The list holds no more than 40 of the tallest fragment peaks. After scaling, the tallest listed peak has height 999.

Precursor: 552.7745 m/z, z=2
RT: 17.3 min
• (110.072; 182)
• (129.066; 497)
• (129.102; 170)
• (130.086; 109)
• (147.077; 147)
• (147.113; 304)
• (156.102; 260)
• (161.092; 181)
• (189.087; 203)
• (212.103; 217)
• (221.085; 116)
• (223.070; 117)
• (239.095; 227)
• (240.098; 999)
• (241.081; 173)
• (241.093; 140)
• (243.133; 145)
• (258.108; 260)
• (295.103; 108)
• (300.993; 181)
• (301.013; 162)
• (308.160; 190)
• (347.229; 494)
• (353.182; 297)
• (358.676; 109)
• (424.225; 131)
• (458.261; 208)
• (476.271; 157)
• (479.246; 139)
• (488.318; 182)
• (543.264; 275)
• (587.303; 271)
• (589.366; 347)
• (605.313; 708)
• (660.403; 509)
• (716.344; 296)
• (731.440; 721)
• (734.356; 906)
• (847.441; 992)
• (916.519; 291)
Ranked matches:
1. EQLEEEK(+72.02)K, very likely, 90%
Calculated monoisotopic mass: 1103.5346 Da
Mass error: -0.2 ppm
Matched intensity: 57%
Measured neutral mass: 1103.534 Da
Peak identities: 129.102 y1-H2O; 130.086 y1-NH3; 147.113 y1; 240.098 b2-H2O; 241.081 b2-NH3; 243.133 internal LE; 258.108 b2; 347.229 y2; 353.182 b3-H2O; 358.676 y5-H2O++; 424.225 y6++; 458.261 y3-H2O; 476.271 y3; 479.246 y7-H2O++; 587.303 y4-H2O; 605.313 y4; 716.344 y5-H2O; 734.356 y5; 847.441 y6

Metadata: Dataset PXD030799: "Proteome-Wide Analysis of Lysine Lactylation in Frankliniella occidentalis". The sample was sourced from Frankliniella sp. BIOUG14947-G11. The sample: material: whole insect; extract: anti-lactyllysine immunoaffinity enrichment. The digest was prepared with trypsin. How were the spectra acquired? On Q Exactive HF, using HCD.